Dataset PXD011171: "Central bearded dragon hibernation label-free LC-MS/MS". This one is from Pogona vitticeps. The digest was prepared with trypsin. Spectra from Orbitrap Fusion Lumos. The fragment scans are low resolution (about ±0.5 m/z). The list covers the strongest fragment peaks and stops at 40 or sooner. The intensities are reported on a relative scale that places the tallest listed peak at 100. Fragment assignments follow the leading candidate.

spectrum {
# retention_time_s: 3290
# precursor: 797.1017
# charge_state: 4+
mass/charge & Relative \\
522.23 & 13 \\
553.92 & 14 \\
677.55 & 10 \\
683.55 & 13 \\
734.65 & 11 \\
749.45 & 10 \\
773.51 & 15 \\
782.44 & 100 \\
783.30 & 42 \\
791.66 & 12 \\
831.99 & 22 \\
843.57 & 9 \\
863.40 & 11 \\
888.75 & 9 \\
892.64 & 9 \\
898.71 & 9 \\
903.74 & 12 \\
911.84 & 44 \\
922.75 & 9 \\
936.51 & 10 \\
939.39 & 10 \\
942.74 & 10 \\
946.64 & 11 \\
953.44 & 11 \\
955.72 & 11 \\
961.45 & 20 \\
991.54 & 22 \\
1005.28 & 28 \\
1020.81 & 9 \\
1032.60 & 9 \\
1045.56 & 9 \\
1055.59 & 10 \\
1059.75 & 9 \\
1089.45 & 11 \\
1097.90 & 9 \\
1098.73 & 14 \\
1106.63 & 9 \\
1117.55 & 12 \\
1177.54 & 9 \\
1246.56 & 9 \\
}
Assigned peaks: 522.23 y15^3, 553.92 y10^2, 683.55 y13^2, 782.44 y15^2, 831.99 y16^2, 863.40 b7, 911.84 y17^2, 946.64 y9, 961.45 y18^2, 991.54 b8, 1005.28 y19^2, 1106.63 y10, 1177.54 b9
Top candidate: KSDC(cam)GEWQWSVC(cam)VPTSGDC(cam)GLGTREGTR
Assignment confidence: 90%
Also possible: none
Molecular formula: C130H201N41O47S3
Monoisotopic mass: 3184.3761 Da
Explained intensity: 51%
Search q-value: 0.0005
Source protein: Pleiotrophin (PTN, A0A6J0TH65)
Position in protein: 42-69
Observed mass: 3184.378 Da